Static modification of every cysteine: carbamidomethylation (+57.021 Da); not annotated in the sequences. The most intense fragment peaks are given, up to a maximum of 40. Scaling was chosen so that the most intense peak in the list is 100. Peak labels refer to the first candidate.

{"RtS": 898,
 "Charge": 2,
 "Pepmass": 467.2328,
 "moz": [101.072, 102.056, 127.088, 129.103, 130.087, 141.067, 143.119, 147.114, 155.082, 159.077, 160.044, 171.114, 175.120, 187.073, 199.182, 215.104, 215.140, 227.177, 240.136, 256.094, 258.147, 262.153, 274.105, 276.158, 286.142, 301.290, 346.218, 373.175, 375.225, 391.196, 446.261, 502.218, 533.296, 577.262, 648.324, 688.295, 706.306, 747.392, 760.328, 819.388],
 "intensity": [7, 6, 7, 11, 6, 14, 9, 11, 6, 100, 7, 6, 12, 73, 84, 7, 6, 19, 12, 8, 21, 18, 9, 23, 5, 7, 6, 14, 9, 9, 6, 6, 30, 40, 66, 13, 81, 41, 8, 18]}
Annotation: y(1) +K 147.114; y(2) +E 276.158; y(3) +V 375.225; y(4) +A 446.261; y(5) +S 533.296; y(6) +D 648.324; y(7) +V 747.392; b(2) +DA 187.073; b(3) +V 286.142; y(1)-H2O 129.103; y(1)-NH3 130.087; a(2) 159.077; a(3) 258.147; internal-AV-CO 143.119; internal-AV 171.114; internal-VD 215.104; internal-DSA-H2O 256.094; internal-DSA 274.105; internal-AVDS 373.175; immonium E 102.056
Potential peptides:
#1 DAVDSAVEK | near certain, 99%
Mods: none; Elemental formula: C38H64N10O17; Precursor error: +6.4 ppm; Share of listed intensity explained: 55%; Backbone bonds with an ion: 7 of 8; From protein: Stromelysin-1 (MMP3, P08254); Neutral mass: 932.451 Da; Order not shown by the fragments: D1-A2

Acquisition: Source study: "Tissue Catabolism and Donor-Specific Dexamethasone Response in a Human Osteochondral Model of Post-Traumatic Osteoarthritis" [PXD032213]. This one is from Homo sapiens. Conditions of this sample: material: explant culture medium; clinical group: normal (Collins grade 0-1); treatment: no treatment; time: pooled medium days 3-21; medium: low-glucose phenol red-free DMEM. Digestion enzyme: trypsin. Mass spectrometer: Q Exactive HF-X. Fragmentation method: HCD.